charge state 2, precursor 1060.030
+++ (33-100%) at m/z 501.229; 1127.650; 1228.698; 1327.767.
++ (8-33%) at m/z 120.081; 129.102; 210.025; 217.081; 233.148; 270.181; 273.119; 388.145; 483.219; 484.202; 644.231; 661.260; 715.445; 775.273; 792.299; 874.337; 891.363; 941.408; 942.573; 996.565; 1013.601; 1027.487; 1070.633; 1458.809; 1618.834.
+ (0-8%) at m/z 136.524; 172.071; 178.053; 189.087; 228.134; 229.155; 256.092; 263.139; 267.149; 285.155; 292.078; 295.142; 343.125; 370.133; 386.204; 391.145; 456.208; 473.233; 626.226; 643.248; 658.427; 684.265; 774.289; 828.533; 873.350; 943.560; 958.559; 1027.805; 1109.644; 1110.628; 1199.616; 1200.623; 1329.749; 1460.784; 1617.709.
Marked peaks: 233.148 [y2 +IT], 658.427 [y6], 715.445 [y7 +G], 828.533 [y8 +L], 942.573 [y9 +N], 1013.601 [y10 +A], 1070.633 [y11 +G], 1127.650 [y12 +G], 1228.698 [y13 +T], 1327.767 [y14 +V], 1458.809 [y15 +M], 1618.834 [y16 +C(cam)], 217.081 [b2 +DT], 388.145 [b4 +GN], 501.229 [b5 +L], 661.260 [b6 +C(cam)], 792.299 [b7 +M], 891.363 [b8 +V], 1109.644 [y12-18], 1110.628 [y12-17], 256.092 [b3-18], 370.133 [b4-18], 483.219 [b5-18], 484.202 [b5-17], 643.248 [b6-18], 644.231 [b6-17], 774.289 [b7-18], 775.273 [b7-17], 873.350 [b8-18], 874.337 [b8-17], 189.087 [a2], 473.233 [a5], 172.071 [int. GN], 228.134 [int. NL], 270.181 [int. IGV], 273.119 [int. TGN], 285.155 [int. GNL], 292.078 [int. C(cam)M], 386.204 [int. TGNL], 391.145 [int. C(cam)MV]
Candidate sequences:
* DTGNLC(cam)MVTGGANLGRIGVIT 99%
Modified residues: carbamidomethylation on C6 | Matched intensity: 79% | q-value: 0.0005 | Source protein: Small ribosomal subunit protein eS4, X isoform (RPS4X, P62701) | Protein positions: 176-196 | Organism: Homo sapiens | Neutral mass: 2118.045 Da | Order not fixed by the main ion series: D1-T2, G3-N4, R16-V19, I20-T21

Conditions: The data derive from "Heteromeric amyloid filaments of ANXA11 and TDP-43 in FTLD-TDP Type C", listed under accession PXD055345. The sample was taken from Homo sapiens. Conditions of this sample: material: prefrontal cortex, sarkosyl-insoluble filament extract; clinical group: FTLD-TDP type C; extract: sarkosyl-insoluble, chymotrypsin digest; fraction: 2. The digest was prepared with chymotrypsin. These are HCD spectra acquired on Q Exactive Plus.